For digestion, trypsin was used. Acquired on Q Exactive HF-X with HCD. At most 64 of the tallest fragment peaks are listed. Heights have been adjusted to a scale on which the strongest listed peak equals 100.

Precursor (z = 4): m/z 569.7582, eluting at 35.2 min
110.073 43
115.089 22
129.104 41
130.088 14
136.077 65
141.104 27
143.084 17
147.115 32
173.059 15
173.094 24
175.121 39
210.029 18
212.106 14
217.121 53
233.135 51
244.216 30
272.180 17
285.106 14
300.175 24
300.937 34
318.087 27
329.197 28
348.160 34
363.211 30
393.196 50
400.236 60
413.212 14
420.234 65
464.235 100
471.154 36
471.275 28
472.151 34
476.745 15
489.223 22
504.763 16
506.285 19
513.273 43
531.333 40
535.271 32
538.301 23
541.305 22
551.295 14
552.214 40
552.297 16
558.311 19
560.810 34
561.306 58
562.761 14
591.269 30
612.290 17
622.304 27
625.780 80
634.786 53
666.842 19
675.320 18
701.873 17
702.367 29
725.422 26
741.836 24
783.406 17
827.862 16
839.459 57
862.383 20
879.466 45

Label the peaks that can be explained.
- 175.121: y1 +R
- 393.196: y3 +AM(+15.99)
- 464.235: y4 +A
- 535.271: y5 +A
- 622.304: y6 +S
- 285.106: b2 +HM(+15.99)
- 612.290: b5 +LVD
- 489.223: b9++
- 562.761: b10++ +F
- 591.269: b11++ +G
- 634.786: b12++ +S
- 741.836: b14++ +VD
- 827.862: b16++ +GD
- 329.197: y3-CH4SO
- 400.236: y4-CH4SO
- 471.275: y5-CH4SO
- 558.311: y6-CH4SO
- 625.780: b12-H2O++
- 675.320: b13-H2O++
- 110.073: imm H

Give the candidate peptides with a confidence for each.
HM(+15.99)LVDGHGNFGSVDGDSAAAM(+15.99)R [confident]

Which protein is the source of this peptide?
DNA gyrase subunit A (gyrA, A0AB35FYR5, Leuconostoc gelidum), residues 101 to 122; number of other genes with the same peptide: 1.

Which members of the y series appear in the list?
y1, y3, y4, y5 and y6.

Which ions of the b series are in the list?
b2, b5, b9, b10, b11, b12, b14 and b16.